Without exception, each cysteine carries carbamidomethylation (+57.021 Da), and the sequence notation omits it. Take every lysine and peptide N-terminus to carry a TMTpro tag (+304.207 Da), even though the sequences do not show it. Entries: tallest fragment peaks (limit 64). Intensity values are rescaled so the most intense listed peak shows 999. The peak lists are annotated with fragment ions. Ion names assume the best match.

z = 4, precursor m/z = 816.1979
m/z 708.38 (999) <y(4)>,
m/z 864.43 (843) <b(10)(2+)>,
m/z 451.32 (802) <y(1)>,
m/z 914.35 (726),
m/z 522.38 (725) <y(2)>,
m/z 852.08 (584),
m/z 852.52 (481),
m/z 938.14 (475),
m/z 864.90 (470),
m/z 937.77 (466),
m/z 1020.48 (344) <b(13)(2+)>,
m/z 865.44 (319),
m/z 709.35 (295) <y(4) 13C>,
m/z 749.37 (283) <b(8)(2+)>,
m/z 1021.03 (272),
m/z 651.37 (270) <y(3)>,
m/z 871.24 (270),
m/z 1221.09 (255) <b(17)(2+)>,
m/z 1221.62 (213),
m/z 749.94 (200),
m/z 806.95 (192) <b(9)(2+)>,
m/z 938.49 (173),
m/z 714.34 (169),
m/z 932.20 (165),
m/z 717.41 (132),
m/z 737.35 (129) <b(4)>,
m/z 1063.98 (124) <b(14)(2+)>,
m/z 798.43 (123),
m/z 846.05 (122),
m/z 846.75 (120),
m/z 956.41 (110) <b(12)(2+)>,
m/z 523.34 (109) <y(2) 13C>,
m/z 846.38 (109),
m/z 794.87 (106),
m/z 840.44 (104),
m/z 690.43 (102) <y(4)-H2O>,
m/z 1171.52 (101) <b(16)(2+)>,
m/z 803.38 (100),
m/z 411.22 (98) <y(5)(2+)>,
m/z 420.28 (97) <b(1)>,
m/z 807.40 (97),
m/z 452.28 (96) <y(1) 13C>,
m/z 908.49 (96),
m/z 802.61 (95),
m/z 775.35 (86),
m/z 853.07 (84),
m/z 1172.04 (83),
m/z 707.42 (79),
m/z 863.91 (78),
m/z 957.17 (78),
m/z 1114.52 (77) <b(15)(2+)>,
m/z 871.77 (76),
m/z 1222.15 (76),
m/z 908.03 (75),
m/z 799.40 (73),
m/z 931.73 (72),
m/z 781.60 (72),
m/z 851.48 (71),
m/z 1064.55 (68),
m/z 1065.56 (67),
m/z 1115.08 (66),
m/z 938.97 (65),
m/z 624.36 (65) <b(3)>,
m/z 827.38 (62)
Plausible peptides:
  N[Deamidated]GFIQSLKDDPSQSTNVLGEAK, very high
Modified residues: deamidation on N1
Monoisotopic mass: 3260.7710 Da
Precursor error: -2.6 ppm
Matched intensity: 45%
Backbone bonds with an ion: 16 of 21
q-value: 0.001
Observed mass: 3260.762 Da

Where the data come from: The sample was prepared from Homo sapiens. Chemical proteomic (activity-based protein profiling) study of bicyclopyrrolidine acrylamide stereoprobes to find proteins they engage stereoselectively in human cancer cells, leading to a TRMT112 ligand that acts only in the METTL5 complex. These runs are fractions of one TMT multiplex from protein-directed ABPP in Ramos cells pretreated with non-alkyne competitors or DMSO and then with stereomatched alkyne probes. Sample details: strain: Ramos; material: cells; extract: streptavidin enrichment of probe-labelled proteins (protein-directed ABPP); method: TMT multiplex, MS3, Orbitrap; multiplexed conditions: DMSO or competitors FWG-1A, FWG-1B, FWG-2A, FWG-2B (50 µM, 3 h) followed by alkyne probes FWG-3A, FWG-3B, FWG-4A, FWG-4B (10 µM, 1 h); fraction: 08. Enzyme used for proteolysis: trypsin. Precursors were fragmented using CID. Fragments were measured at unit resolution, so match them within 0.5 m/z.